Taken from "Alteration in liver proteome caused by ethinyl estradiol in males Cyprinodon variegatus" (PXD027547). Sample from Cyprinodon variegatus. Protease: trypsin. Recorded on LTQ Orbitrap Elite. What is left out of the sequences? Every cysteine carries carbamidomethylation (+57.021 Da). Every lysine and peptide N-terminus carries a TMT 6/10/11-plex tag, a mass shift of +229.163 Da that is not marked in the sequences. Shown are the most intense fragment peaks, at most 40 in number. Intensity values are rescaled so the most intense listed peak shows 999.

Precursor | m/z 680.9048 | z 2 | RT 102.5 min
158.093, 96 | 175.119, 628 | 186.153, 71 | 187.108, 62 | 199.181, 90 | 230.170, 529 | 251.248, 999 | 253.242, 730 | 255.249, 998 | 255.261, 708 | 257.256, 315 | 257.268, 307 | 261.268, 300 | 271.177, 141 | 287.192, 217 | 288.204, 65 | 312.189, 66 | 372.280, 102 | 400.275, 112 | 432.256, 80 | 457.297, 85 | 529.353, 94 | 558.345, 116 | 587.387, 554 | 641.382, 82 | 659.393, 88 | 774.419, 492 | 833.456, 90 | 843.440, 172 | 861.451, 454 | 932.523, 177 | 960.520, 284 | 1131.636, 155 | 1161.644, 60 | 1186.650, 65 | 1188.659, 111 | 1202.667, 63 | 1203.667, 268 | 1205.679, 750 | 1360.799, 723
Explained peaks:
175.12 → y1
288.20 → y2
587.39 → y5
287.19 → b1
400.28 → b2
457.30 → b3
558.35 → b4
659.39 → b5
774.42 → b6
861.45 → b7
960.52 → b8
158.09 → y1-NH3
271.18 → y2-NH3
641.38 → b5-H2O
843.44 → b7-H2O
372.28 → a2
833.46 → a7
932.52 → a8
1360.80 → parent
230.17 → whole tag
Best candidate: GLGTTDSVLIR
Conf.: 99%
Modified residues: only the fixed ones | Calculated mass: 1359.7925 Da | Precursor mass error: +1.9 ppm